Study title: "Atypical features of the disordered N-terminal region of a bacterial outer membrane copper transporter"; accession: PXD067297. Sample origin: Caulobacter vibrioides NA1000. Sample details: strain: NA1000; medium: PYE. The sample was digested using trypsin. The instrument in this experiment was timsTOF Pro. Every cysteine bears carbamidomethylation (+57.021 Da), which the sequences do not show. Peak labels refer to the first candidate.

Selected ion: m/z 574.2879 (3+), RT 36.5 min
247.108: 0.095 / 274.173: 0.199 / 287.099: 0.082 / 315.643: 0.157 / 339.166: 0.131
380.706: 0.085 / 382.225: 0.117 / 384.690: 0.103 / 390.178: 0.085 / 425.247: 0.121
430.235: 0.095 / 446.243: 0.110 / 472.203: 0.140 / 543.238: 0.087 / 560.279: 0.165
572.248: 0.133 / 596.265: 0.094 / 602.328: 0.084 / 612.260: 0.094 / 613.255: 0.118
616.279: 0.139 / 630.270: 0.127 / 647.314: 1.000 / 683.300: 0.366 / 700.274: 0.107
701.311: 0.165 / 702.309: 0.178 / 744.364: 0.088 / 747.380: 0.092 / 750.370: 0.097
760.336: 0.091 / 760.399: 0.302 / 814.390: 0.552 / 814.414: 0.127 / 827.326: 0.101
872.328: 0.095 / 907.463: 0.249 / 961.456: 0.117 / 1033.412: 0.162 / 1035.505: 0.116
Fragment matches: 287.099 [int(NGD)], 315.643 [y6-NH3²⁺], 339.166 [b4-H2O], 380.706 [y7²⁺], 446.243 [y4], 472.203 [int(PTSAD)], 543.238 [b6], 560.279 [y5], 612.260 [b7-H2O], 630.270 [b7], 647.314 [y6], 683.300 [b8-H2O], 701.311 [b8], 760.399 [y7], 814.390 [b9], 907.463 [y8], 961.456 [b10]
First choice: APTSADSALFLSNGDVR
Confidence: 99%
Other contenders: -
PTMs: none
Theoretical neutral mass: 1719.8428 Da
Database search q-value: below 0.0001
From protein: TonB-dependent receptor (CCNA_02910, A0A0H3CBS1)
Protein positions: 273-289
Measured neutral mass: 1719.842 Da
Residues whose order the peaks leave open: A1-D6, G14-R17